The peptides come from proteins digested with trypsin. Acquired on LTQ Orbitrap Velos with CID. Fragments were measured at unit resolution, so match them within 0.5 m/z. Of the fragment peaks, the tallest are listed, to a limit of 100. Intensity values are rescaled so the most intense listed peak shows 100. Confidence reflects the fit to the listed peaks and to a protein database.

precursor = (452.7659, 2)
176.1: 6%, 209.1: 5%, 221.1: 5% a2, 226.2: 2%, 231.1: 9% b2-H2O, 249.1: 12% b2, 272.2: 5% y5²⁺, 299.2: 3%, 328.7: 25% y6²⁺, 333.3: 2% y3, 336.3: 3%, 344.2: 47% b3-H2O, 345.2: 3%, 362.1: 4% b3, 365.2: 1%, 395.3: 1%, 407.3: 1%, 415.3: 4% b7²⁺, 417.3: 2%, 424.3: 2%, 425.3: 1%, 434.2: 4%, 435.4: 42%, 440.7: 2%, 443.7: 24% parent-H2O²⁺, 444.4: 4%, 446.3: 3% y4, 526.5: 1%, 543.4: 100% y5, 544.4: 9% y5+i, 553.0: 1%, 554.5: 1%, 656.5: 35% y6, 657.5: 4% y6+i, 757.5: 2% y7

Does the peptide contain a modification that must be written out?
Negative.

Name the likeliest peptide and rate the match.
FTLPITRG (confidence 99%)

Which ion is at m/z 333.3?
For m/z 333.3, the assignment is y3: the last 3 residues (TRG), charge 1+.

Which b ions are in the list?
b2, b3 and b7.

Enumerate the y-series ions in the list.
y3, y4, y5, y6 and y7.

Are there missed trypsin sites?
Missed sites: 1, after R7.